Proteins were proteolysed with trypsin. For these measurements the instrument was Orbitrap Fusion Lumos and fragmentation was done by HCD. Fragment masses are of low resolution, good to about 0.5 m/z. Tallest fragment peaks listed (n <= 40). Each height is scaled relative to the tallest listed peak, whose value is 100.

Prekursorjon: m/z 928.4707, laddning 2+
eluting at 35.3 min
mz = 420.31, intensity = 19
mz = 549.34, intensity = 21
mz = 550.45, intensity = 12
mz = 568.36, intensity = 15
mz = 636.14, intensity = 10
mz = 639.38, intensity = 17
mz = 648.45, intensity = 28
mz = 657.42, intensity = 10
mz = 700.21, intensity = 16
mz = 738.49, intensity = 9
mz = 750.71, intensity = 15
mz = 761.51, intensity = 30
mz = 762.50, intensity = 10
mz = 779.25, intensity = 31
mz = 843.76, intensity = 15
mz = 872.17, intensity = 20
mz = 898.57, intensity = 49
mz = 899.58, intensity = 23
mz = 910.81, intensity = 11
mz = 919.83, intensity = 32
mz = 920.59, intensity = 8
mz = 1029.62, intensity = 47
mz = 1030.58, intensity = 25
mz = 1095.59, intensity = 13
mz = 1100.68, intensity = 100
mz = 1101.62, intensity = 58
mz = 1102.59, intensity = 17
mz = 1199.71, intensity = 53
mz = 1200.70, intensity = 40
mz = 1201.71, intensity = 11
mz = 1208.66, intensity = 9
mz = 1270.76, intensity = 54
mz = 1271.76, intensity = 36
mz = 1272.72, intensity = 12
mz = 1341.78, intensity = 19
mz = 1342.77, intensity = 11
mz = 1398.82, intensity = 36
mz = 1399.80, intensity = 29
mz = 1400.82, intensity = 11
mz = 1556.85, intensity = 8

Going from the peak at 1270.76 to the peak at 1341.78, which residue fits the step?
gap=71.02; residue=alanine (A); residue mass=71.04

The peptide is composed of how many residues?
Its length is 19 residues.

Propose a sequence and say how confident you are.
LGEGTGAAVAMHLVESSAR [firm, 99%]

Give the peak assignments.
1100.68 y10+ | 1101.62 y10+ M+1 | 1270.76 y12+ | 1199.71 y11+ | 898.57 y8+ | 1029.62 y9+ | 1200.70 y11+ M+1 | 1398.82 y14+ | 1271.76 y12+ M+1 | 919.83 precursor-H2O++ | 779.25 y16++ | 761.51 y7+ | 1399.80 y14+ M+1 | 648.45 y6+ | 1030.58 y9+ M+1 | 899.58 y8+ M+1 | 549.34 y5+ | 872.17 y18++ | 420.31 y4+ | 1341.78 y13+ | 639.38 b8-H2O+ | 700.21 y14++ | 568.36 b7-H2O+ | 750.71 y15++ | 843.76 y17++ | 1095.59 b12+ | 1342.77 y13+ M+1 | 762.50 y7+ M+1 | 657.42 b8+ | 636.14 y12++ | 738.49 b9-H2O+ | 1208.66 b13+ | 1556.85 y16+

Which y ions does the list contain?
y4, y5, y6, y7, y8, y9, y10, y11, y12, y13, y14, y15, y16, y17 and y18.